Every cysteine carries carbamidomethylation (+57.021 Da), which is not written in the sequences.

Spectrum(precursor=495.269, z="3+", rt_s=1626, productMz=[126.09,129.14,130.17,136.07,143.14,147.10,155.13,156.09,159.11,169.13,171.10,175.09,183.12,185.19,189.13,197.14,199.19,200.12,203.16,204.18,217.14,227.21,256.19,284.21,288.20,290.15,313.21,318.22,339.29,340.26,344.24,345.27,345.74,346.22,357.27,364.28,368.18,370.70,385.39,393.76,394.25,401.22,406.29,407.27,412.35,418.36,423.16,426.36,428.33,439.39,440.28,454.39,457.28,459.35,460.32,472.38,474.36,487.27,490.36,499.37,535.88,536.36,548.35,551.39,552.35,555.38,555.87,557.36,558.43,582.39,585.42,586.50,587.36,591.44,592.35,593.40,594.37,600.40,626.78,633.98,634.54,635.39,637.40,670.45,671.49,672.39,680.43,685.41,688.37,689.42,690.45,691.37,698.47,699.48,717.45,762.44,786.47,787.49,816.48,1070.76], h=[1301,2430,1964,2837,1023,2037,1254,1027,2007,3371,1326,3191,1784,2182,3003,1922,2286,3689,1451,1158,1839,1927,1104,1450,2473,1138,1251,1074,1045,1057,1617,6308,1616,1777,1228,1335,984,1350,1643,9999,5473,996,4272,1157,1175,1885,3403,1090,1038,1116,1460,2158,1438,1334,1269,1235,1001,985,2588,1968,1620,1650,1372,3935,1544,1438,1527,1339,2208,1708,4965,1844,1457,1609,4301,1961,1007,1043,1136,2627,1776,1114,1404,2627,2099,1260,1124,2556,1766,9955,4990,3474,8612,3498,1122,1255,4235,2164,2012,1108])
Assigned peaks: {"175.09": "y1 +R", "406.29": "y4 +GSS", "592.35": "y5 +W", "689.42": "y6 +P", "345.27": "y6^2", "786.47": "y7 +P", "393.76": "y7^2", "357.27": "b3 +KID", "585.42": "b5 +EV", "698.47": "b6 +I", "339.29": "b3-18", "340.26": "b3-17", "680.43": "b6-18", "159.11": "W immonium", "407.27": "y4 M+1", "586.50": "b5 M+1", "593.40": "y5 M+1", "690.45": "y6 M+1", "699.48": "b6 M+1", "787.49": "y7 M+1"}
Best hit: KIDEVIPPWGSSR
Certainty: 99%
Modifications: none | Chemical formula: C67H106N18O20 | Monoisotopic mass: 1482.7831 Da | Intensity explained: 36% | Cleavages seen: 7 of 12 | Source protein: 4-hydroxybutyrate--CoA ligase [ADP-forming] (Nmar_0206, A9A1Y1) | Position in protein: 336-348 | Residues whose order the peaks leave open: K1-D3, E4-V5, G10-S12

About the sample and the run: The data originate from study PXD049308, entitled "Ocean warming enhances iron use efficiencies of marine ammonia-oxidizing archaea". The biological source of the sample is Nitrosopumilus maritimus SCM1. Sample conditions: strain: SCM1; material: whole cells; medium: trace metal clean medium with 1 mM ammonia. Proteolysis was carried out with trypsin. Mass spectrometer used: Orbitrap Fusion. Low-resolution MS/MS; allow 0.5 m/z on fragment masses.